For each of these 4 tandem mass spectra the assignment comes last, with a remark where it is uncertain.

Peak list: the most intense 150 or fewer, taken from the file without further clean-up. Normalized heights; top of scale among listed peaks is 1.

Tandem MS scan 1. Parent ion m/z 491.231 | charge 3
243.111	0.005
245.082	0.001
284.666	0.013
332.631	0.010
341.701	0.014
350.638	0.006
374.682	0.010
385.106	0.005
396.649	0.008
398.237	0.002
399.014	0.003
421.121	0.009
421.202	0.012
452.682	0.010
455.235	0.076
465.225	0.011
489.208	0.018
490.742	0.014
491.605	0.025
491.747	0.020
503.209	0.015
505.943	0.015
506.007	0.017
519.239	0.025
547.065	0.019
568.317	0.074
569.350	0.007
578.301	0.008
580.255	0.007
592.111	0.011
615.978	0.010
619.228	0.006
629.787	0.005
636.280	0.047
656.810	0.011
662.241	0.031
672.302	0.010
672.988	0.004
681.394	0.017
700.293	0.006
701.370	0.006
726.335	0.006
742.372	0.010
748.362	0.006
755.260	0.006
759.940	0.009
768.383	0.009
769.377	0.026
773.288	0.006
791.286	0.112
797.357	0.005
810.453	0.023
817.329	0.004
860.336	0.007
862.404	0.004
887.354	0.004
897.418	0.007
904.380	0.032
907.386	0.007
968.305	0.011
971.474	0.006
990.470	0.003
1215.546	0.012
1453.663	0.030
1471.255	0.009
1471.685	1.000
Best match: K(lac)GDEC(cam)ELLGHNK [0.30]
Ion assignments: 455.235 y4, 568.317 y5 +L, 284.666 y5^2, 681.394 y6 +L, 810.453 y7 +E, 636.280 y11^2, 662.241 b5, 791.286 b6 +E, 904.380 b7 +L, 452.682 b7^2, 773.288 b6-H2O, 887.354 b7-NH3, 1471.685 prec

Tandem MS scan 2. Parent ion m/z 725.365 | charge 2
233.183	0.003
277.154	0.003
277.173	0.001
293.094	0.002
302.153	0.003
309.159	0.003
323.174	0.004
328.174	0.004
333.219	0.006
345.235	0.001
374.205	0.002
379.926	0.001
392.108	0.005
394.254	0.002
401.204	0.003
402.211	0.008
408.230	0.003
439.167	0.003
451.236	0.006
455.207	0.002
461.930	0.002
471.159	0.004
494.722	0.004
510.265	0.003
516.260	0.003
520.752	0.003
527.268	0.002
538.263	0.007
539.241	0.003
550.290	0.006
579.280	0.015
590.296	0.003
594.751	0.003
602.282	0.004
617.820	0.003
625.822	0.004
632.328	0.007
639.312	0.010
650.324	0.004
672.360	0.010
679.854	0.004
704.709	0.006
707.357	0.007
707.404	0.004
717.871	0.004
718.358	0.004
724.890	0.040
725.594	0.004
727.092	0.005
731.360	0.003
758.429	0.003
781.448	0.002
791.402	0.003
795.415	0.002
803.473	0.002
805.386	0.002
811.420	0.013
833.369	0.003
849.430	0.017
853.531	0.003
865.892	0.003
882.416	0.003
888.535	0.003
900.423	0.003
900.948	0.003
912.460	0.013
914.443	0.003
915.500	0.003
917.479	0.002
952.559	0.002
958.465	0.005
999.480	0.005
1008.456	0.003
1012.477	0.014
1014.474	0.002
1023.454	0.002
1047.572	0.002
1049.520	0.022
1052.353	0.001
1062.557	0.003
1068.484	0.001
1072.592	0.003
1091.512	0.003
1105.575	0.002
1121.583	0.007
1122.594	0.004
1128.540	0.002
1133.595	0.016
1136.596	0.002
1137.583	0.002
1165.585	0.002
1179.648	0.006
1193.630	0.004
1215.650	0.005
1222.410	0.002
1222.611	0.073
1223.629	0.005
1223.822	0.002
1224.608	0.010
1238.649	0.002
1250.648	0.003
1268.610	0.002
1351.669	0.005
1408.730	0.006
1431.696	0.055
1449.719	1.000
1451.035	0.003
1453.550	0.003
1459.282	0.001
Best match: DAK(hib)HTNFVEFR [0.35]
Ion assignments: 451.236 y3 +EFR, 550.290 y4 +V, 811.420 y6 +NF, 912.460 y7 +T, 1049.520 y8 +H, 632.328 y9^2 +K(hib), 401.204 b3 +DAK(hib), 538.263 b4 +H, 639.312 b5 +T, 900.423 b7 +NF, 999.480 b8 +V, 1128.540 b9 +E, 516.260 y8-H2O^2, 882.416 b7-H2O, 510.265 a4, 1449.719 prec

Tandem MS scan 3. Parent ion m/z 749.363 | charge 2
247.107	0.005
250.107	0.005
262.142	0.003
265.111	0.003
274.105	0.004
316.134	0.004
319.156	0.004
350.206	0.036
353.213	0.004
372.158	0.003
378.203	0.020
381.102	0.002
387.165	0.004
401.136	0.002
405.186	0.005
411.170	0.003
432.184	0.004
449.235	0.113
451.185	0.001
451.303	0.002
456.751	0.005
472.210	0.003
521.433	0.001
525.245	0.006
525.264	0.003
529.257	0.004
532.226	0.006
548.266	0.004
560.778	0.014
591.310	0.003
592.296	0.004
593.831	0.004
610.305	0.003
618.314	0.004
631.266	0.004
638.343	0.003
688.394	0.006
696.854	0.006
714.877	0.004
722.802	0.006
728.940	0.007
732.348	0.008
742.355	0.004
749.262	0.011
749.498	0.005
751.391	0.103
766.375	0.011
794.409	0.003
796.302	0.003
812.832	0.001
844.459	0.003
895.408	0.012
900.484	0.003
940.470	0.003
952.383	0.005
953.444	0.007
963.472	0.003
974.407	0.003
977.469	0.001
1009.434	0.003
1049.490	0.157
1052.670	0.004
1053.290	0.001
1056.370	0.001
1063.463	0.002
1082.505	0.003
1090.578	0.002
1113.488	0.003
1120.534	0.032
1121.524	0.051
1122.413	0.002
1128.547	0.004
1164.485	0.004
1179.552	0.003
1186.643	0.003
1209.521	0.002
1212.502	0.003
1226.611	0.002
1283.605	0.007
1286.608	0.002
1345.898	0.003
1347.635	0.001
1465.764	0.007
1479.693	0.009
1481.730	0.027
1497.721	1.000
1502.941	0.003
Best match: K(hib)YAPGYNAEVGDK [0.40]
Ion assignments: 262.142 y2 +DK, 319.156 y3 +G, 618.314 y6 +AEV, 732.348 y7 +N, 895.408 y8 +Y, 1049.490 y10 +PG, 525.245 y10^2, 1120.534 y11 +A, 560.778 y11^2, 1283.605 y12 +Y, 378.203 b2 +K(hib)Y, 449.235 b3 +A, 766.375 b6 +PGY, 1179.552 b10, 529.257 b4-NH3, 1063.463 b9-NH3, 350.206 a2, 1497.721 prec

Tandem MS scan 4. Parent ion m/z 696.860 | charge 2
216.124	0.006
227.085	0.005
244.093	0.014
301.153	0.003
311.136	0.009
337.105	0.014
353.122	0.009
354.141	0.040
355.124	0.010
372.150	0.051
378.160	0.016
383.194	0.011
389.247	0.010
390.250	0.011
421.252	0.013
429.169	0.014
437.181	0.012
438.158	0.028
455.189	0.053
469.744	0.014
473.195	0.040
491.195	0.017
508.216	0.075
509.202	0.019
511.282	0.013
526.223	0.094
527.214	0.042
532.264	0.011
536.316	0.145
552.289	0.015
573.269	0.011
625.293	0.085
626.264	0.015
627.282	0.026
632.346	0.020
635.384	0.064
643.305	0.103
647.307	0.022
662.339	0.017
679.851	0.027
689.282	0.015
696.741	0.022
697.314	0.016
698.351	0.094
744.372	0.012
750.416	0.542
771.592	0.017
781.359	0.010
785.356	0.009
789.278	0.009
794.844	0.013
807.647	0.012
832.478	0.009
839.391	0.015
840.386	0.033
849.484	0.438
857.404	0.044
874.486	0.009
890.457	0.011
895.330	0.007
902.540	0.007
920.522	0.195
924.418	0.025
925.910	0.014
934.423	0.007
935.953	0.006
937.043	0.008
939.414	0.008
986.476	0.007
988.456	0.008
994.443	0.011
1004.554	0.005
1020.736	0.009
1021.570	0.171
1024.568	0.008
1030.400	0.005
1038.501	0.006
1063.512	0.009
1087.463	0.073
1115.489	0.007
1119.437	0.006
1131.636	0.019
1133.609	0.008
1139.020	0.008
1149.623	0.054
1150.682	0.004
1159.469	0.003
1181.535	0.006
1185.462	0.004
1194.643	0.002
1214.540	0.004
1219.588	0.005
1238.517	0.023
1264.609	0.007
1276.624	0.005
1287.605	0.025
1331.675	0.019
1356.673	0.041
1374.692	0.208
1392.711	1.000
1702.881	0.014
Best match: ENQTAVDVFK(hib)R [0.90]
Ion assignments: 389.247 y2 +K(hib)R, 536.316 y3 +F, 635.384 y4 +V, 750.416 y5 +D, 849.484 y6 +V, 920.522 y7 +A, 1021.570 y8 +T, 511.282 y8^2, 1149.623 y9 +Q, 632.346 y10^2 +N, 244.093 b2 +EN, 372.150 b3 +Q, 473.195 b4 +T, 643.305 b6 +AV, 857.404 b8 +DV, 1004.554 y8-NH3, 1131.636 y9-H2O, 354.141 b3-H2O, 355.124 b3-NH3, 455.189 b4-H2O, 526.223 b5-H2O, 527.214 b5-NH3, 625.293 b6-H2O, 839.391 b8-H2O, 840.386 b8-NH3, 986.476 b9-H2O, 1392.711 prec, 301.153 int QTA

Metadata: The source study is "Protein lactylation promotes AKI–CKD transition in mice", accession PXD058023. The sample was obtained from Mus musculus. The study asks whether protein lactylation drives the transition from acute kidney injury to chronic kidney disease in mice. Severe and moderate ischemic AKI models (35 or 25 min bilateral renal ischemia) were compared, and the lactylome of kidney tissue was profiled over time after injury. Kidney tissue ground in liquid nitrogen and lysed in 8 M urea with deacetylase inhibitors (NAM, TSA). Proteins reduced with DTT, alkylated with iodoacetamide and digested with trypsin. Lactyl-lysine peptides enriched, analysed by LC-MS/MS on a timsTOF Pro. The proteins underwent trypsin digestion. Spectra were acquired on timsTOF Pro. Charge deconvolution was applied to those fragments whose charge was readable.